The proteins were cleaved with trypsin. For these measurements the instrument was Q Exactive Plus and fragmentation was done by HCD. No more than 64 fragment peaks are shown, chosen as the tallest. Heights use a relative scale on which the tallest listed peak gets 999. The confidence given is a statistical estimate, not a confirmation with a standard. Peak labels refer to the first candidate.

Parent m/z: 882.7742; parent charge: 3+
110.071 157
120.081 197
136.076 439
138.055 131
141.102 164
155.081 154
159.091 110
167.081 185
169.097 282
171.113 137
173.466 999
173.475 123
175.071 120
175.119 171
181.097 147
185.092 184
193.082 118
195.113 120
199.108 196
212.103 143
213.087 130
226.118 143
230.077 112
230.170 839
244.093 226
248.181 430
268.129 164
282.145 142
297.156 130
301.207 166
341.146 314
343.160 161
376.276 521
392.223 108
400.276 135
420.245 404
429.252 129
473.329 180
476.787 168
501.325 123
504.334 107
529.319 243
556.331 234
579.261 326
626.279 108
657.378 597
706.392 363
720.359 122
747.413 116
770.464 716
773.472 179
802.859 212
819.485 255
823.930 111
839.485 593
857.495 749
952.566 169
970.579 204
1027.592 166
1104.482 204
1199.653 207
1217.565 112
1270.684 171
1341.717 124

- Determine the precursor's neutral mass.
  In daltons, 2645.301, from (m/z − 1.00728) × 3.

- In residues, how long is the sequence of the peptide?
  It contains 25 residues.

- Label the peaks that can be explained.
  230.170: whole tag; 857.495: b6+; 770.464: b5+; 657.378: b4+; 839.485: b6-H2O+; 579.261: y6+; 341.146: int(PDQ); 529.319: b3+; 244.093: int(GDA); 1199.653: b10+; 970.579: b7+; 1270.684: b11+; 952.566: b7-H2O+; 1027.592: b8+; 301.207: b1+; 343.160: int(LGGD); 400.276: b2+; 1341.717: b12+; 501.325: a3+; 175.071: y2-H2O+; 193.082: y2+; 230.077: int(GGD); 626.279: int(PSTPDQ)

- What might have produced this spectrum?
  (+229.16)-AVEQLSLGGDAATPSTPDQPTTSSS
Reliability: 0.99